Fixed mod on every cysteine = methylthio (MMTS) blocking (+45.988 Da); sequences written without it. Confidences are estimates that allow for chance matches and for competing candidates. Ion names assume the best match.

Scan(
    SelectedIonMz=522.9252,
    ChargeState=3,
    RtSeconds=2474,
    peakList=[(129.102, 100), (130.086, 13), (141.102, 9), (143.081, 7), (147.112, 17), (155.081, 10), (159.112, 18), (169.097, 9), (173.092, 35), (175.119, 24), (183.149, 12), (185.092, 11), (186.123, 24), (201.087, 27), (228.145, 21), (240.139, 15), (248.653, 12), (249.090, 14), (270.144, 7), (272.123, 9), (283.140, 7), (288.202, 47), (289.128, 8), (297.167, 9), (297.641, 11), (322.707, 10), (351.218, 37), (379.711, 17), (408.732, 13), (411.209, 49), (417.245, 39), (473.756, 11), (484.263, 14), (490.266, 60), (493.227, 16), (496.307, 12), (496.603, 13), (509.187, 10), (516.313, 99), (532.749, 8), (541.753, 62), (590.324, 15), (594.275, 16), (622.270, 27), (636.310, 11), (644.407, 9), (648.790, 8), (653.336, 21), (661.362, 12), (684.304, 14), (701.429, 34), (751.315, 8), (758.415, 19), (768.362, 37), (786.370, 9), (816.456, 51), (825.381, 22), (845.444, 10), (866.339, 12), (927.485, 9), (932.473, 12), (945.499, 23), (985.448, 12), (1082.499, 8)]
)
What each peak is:
y(4)+	516.313
precursor-H3PO4+++	490.266
y(7)+	816.456
b(4)-H3PO4+	411.209
y(2)+	288.202
y(3)+	417.245
b(7)-H3PO4+	768.362
y(6)++	351.218
y(6)+	701.429
b(5)+	622.270
y(1)+	175.119
internal-GK	186.123
y(8)+	945.499
b(8)-H3PO4+	825.381
b(2)+	228.145
b(6)-H3PO4+	653.336
a(5)+	594.275
y(7)++	408.732
b(7)+	866.339
b(4)+	509.187
y(5)++	322.707
y(5)+	644.407
b(3)-H3PO4+	297.167
y(8)-H2O+	927.485
b(6)+	751.315
Peptide: RAS(+79.97)NIEDGKVELR
Estimated probability: 98%
Mods: phosphorylation on S3
Formula: C61H108N21O25P
Monoisotopic mass: 1565.7563 Da
Precursor error: -1.6 ppm
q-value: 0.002
Residues whose order the peaks leave open: R1-A2, S3-N4

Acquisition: Sample organism: Marchantia polymorpha. Proteins were subjected to digestion with trypsin. Data were collected with HCD fragmentation on Orbitrap Exploris 480.